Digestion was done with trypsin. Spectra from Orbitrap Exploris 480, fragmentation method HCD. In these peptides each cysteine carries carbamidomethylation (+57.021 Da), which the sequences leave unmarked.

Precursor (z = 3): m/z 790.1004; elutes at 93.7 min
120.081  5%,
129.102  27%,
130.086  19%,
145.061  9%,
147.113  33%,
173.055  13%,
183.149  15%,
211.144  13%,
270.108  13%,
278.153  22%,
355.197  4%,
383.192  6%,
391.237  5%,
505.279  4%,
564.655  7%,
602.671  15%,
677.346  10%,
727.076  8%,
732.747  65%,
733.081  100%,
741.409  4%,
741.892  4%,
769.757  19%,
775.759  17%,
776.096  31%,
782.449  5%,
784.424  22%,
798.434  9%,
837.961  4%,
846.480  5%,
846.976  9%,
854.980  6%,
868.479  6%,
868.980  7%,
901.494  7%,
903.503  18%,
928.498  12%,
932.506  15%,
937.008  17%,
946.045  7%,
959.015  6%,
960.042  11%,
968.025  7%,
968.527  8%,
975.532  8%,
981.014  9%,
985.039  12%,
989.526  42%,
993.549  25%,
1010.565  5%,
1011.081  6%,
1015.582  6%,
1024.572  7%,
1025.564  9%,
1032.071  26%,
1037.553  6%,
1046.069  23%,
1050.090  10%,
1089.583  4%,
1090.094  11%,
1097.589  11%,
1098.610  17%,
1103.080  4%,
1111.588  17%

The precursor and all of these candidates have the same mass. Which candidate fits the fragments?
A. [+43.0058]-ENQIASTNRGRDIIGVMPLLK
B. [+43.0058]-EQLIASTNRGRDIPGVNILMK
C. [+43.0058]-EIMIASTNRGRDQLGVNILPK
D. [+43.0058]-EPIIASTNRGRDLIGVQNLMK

Answer: D

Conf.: fairly high
Assigned peaks:
129.10 → y1-H2O
130.09 → y1-NH3
145.06 → a1
147.11 → y1
173.06 → b1
183.15 → int. PI-CO
211.14 → int. PI
270.11 → b2
278.15 → y2
355.20 → a3
383.19 → b3
391.24 → y3
505.28 → y4
677.35 → b12^2
732.75 → y20^3
733.08 → y20^3 13C
784.42 → parent-NH3^3
868.48 → b16^2
868.98 → b16^2 13C
901.49 → y16^2
928.50 → y17-NH3^2
932.51 → b17^2
937.01 → y17^2
981.01 → b18-NH3^2
985.04 → y18-NH3^2
989.53 → b18^2
993.55 → y18^2
1037.55 → b19-NH3^2
1046.07 → b19^2
1050.09 → y19^2
1090.09 → y20-NH3^2
1098.61 → y20^2
1103.08 → b20-NH3^2
1111.59 → b20^2